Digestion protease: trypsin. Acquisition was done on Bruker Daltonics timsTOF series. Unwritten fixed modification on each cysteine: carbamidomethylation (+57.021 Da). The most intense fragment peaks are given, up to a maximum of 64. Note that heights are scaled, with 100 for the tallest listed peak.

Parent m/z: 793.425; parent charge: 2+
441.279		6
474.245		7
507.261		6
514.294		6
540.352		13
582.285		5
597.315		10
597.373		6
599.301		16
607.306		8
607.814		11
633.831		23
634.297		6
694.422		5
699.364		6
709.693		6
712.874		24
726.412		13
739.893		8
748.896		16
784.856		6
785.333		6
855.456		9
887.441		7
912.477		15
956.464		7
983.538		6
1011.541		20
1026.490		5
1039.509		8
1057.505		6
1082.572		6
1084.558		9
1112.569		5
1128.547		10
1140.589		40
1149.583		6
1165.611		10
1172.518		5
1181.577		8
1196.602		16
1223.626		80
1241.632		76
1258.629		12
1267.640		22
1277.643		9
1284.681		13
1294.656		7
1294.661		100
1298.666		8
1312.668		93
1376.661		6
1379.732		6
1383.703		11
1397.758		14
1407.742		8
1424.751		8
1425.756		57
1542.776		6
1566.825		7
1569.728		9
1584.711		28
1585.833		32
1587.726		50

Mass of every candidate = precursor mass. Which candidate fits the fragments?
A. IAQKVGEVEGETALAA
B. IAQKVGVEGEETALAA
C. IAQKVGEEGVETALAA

Final answer: C, IAQKVGEEGVETALAA. b and y ion matches: 10 for A, 9 for B and 12 for C.

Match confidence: 0.99
Fragment assignments: 1294.661 = b13-H2O, 1312.668 = b13, 1223.626 = b12-H2O, 1241.632 = b12, 1425.756 = b14, 1140.589 = b11, 1585.833 = prec, 1011.541 = b10, 748.896 = b15++, 912.477 = b9, 1397.758 = a14, 540.352 = b5, 726.412 = b7, 1284.681 = a13, 1383.703 = y14-H2O, 855.456 = b8, 1407.742 = b14-H2O, 739.893 = b15-H2O++, 441.279 = b4, 597.373 = b6